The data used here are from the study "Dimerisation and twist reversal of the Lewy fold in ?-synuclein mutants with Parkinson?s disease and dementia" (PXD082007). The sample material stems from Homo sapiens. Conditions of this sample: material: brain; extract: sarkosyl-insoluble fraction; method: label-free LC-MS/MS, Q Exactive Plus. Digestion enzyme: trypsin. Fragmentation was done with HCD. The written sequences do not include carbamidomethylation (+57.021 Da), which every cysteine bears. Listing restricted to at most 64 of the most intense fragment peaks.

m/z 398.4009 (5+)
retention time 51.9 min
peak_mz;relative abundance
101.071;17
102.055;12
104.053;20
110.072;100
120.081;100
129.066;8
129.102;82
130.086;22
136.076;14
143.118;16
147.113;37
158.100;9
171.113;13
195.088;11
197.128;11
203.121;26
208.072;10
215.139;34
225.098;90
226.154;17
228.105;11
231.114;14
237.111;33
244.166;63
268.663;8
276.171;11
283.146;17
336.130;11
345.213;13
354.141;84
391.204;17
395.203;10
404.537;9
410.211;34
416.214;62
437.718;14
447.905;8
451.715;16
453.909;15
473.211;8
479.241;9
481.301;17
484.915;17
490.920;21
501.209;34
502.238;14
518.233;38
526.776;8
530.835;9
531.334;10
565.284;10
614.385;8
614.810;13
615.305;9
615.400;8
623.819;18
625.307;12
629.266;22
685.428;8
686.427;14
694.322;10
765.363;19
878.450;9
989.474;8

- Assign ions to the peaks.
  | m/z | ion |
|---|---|
| 147.113 | y1 |
| 244.166 | y2 |
| 345.213 | y3 |
| 526.776 | y9++ |
| 623.819 | y11++ |
| 416.214 | y11+++ |
| 453.909 | y12+++ |
| 225.098 | b2 |
| 354.141 | b3 |
| 501.209 | b4 |
| 629.266 | b5 |
| 129.102 | y1-H2O |
| 130.086 | y1-NH3 |
| 226.154 | y2-H2O |
| 614.810 | y11-H2O++ |
| 615.305 | y11-NH3++ |
| 336.130 | b3-H2O |
| 473.211 | a4 |
| 143.118 | internal-LG-CO |
| 171.113 | internal-LG |
| 195.088 | internal-GH |
| 101.071 | immonium Q |
| 102.055 | immonium E |
| 110.072 | immonium H |
| 120.081 | immonium F |

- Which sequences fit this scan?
  SHEFQLGHRVDEAHTPK (0.99)

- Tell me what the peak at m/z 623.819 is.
  m/z 623.819 corresponds to y11++, i.e. the last 11 residues (GHRVDEAHTPK), charge 2+.

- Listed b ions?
  b2, b3, b4 and b5.

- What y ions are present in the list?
  y1, y2, y3, y9, y11 and y12.